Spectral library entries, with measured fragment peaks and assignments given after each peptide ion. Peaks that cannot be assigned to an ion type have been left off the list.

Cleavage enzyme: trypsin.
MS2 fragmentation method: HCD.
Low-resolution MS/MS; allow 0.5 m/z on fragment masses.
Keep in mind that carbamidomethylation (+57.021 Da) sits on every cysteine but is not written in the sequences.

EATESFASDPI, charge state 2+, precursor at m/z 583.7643
-----
173.09, 7 <a2>
183.12, 9 <b2-H2O>
201.07, 7 <b2>
229.18, 100 <y2>
284.17, 9 <b3-H2O>
302.17, 3 <b3>
344.21, 4 <y3>
403.18, 4 <a4>
500.23, 5 <b5-H2O>
518.33, 5 <b5>
647.38, 3 <b6-H2O>
-----
Est. probability: 99%

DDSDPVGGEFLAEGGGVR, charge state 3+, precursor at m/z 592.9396
-----
175.15, 32 <y1>
203.08, 26 <a2>
217.12, 32 <b4++>
231.03, 28 <b2>
331.15, 12 <y3>
388.15, 15 <y4>
415.15, 17 <b4-H2O>
445.30, 90 <y5>
446.36, 21 <y5 13C>
530.27, 15 <b5>
574.32, 45 <y6>
575.26, 12 <y6 13C>
645.45, 100 <y7>
646.39, 26 <y7 13C>
743.60, 10 <b16-H2O++>
752.37, 18 <b16++>
758.51, 34 <y8>
759.48, 19 <y8 13C>
872.43, 30 <b9>
905.56, 22 <y9>
1019.45, 11 <b10>
1148.74, 15 <y12>
-----
Est. probability: 99%